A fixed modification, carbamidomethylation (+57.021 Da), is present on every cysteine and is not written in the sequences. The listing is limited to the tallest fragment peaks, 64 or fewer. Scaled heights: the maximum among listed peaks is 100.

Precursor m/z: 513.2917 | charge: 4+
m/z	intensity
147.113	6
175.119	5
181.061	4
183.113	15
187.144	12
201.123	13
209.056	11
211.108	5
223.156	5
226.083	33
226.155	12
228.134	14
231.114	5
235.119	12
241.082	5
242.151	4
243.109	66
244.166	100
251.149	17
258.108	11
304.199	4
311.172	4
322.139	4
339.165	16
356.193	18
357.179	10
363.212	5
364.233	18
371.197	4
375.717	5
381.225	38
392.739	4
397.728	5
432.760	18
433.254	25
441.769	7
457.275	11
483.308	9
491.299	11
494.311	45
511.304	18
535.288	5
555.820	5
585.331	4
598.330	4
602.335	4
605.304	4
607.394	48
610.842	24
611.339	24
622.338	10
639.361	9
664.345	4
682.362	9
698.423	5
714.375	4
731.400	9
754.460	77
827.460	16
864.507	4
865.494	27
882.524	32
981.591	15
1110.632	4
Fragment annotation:
- y1 +K, 147.113
- y2 +P, 244.166
- y3 +H, 381.225
- y4 +L, 494.311
- y5 +L, 607.394
- y5++, 304.199
- y6 +F, 754.460
- y7 +Q, 882.524
- y7++, 441.769
- y8 +V, 981.591
- y8++, 491.299
- y9 +E, 1110.632
- y9++, 555.820
- b2 +NQ, 243.109
- b3 +L, 356.193
- b4 +K[+114.0429], 598.330
- b8++, 535.288
- y2-H2O, 226.155
- y3-H2O, 363.212
- y7-NH3, 865.494
- y7-NH3++, 433.254
- y10-H2O++, 610.842
- y10-NH3++, 611.339
- b2-NH3, 226.083
- b3-NH3, 339.165
- b5-NH3, 682.362
- b6-H2O++, 397.728
- int(LH-CO), 223.156
- int(VQ), 228.134
- int(HP), 235.119
- int(QL), 242.151
- int(LH), 251.149
- int(QE), 258.108
- int(QEV), 357.179
- int(LLH), 364.233
- int(LK[+114.0429]T), 457.275
- int(FLLH), 511.304
Possible peptides: {"NQLK[+114.0429]TLQEVQFLLHPK": "very high, 99%"}
Theoretical neutral mass: 2049.1371 Da; Mass error: +0.3 ppm; Matched intensity: 80%; Backbone bonds with an ion: 12 of 15; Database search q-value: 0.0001; Source protein: Protein mono-ADP-ribosyltransferase PARP14 (Parp14, Q2EMV9); Measured neutral mass: 2049.138 Da

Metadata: The sample was prepared from Mus musculus. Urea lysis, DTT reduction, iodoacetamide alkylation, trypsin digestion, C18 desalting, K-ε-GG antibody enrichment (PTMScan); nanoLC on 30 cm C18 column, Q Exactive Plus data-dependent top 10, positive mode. Sample details: material: macrophages; treatment: lipopolysaccharide; extract: K-ε-GG ubiquitin remnant peptide enrichment. Proteolytic enzyme: trypsin. Peptide fragmentation: HCD.